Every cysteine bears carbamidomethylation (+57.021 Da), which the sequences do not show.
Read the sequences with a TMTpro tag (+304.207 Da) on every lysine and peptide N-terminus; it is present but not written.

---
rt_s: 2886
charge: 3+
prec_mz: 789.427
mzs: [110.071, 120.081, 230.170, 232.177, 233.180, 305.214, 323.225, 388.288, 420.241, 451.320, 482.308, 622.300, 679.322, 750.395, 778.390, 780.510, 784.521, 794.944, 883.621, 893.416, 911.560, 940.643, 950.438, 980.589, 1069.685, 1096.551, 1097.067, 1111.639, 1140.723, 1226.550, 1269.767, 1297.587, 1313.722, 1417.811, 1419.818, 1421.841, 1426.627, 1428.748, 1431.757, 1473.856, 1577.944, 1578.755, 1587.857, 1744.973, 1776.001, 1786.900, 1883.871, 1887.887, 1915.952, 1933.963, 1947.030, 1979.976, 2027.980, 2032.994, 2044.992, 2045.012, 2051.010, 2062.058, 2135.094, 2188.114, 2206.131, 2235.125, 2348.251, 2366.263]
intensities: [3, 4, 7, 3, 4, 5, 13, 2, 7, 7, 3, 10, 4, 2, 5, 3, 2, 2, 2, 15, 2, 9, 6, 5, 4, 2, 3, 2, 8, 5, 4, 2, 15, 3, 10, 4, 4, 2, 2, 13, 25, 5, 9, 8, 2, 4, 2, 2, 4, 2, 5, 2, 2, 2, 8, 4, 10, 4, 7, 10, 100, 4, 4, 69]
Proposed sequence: DSDGVDGFEAEGKK - almost certain, 99%
Matched intensity: 41% | From protein: Zinc finger RNA-binding protein (Zfr, Q562A2) | Residues: 1052-1065 | Species: Rattus norvegicus | Order not shown by the fragments: S2-D3
Fragment assignments:
  120.081 immonium F
  305.214 intact tag
  420.241 b1
  451.320 y1
  622.300 b3
  679.322 b4
  750.395 a5
  778.390 b5
  794.944 y9^2+
  883.621 y2
  893.416 b6
  940.643 y3
  950.438 b7
  1069.685 y4
  1140.723 y5
  1226.550 b9
  1269.767 y6
  1297.587 b10
  1426.627 b11
  1473.856 y8
  1744.973 y11
  1915.952 b13
  1947.030 y13
  2366.263 precursor

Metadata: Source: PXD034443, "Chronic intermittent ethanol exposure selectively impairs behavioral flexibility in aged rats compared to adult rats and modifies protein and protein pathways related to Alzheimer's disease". Sample origin: Rattus norvegicus. Sample details: material: hippocampus; time: aged (70 weeks old at start); tmt mix: ethanol gavage and water gavage rats; fraction: 16. The protein sample was treated with trypsin for digestion. The data come from Q Exactive HF.